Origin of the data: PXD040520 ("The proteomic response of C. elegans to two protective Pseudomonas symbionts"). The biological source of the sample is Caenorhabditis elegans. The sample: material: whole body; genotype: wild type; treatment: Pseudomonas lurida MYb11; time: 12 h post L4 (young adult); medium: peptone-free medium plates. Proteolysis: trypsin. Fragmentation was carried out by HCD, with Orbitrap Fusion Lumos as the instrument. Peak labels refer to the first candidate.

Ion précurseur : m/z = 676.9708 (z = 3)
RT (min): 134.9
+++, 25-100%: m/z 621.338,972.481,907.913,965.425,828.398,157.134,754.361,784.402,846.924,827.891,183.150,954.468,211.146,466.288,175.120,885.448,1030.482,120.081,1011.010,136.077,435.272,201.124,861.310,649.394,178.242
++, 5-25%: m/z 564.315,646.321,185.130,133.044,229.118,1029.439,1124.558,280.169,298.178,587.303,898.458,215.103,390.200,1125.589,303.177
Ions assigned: 120.08 Imm-F, 133.04 Imm-C(cam), 136.08 Imm-Y, 175.12 y1+, 215.10 b2+, 280.17 internal TPV-H2O, 298.18 internal TPV, 435.27 y3+, 564.32 y4+, 621.34 y5+, 754.36 y13++, 784.40 y6+, 827.89 y14++, 828.40 y14++ M+1, 861.31 b7+, 885.45 y7+, 907.91 y15++, 954.47 y8-H2O+, 965.43 y16++, 972.48 y8+
Plausible peptides:
* VDC[Carbamidomethyl]FSETPVSTYGEFLR, carrying a sodium ion in place of a proton (+21.982 Da) at an undetermined site, 90%
Protein match: Nucleolar protein 56 (nol-56, Q21276) | Location: 388-404